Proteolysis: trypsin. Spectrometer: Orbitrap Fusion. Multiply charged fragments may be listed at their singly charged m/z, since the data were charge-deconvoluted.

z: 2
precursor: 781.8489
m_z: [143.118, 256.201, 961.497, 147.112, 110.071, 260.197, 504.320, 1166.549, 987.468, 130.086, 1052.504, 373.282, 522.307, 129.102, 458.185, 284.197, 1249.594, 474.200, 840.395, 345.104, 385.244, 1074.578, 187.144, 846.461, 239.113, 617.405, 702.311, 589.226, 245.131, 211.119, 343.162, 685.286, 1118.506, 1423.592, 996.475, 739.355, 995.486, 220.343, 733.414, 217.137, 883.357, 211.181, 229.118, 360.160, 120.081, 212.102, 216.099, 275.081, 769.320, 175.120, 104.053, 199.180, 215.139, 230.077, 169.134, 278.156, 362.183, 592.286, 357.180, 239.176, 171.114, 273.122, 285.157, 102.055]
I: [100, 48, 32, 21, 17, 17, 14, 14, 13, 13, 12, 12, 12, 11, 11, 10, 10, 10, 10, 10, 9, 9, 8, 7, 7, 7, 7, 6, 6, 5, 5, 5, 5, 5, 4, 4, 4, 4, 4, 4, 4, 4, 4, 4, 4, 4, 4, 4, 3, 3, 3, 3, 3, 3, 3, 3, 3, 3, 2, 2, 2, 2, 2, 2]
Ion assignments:
* 104.053 = imm M
* 120.081 = imm F
* 143.118 = a2+
* 171.114 = b2+
* 175.120 = y1+
* 285.157 = b3+
* 592.286 = y5+
* 739.355 = y6+
* 840.395 = y7+
* 987.468 = y8+
* 1118.506 = y9+
Assignment: GLNC(+57.02)MFTFMNTAR
Probability correct: 99%
Mods: carbamidomethylation on C4; Elemental formula: C66H103N19O19S3; Monoisotopic mass: 1561.6840 Da; Matched intensity: 25%; Bond coverage: 8 of 12; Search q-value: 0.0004; Observed mass: 1561.683 Da; Residues whose order the peaks leave open: G1-L2, M9-A12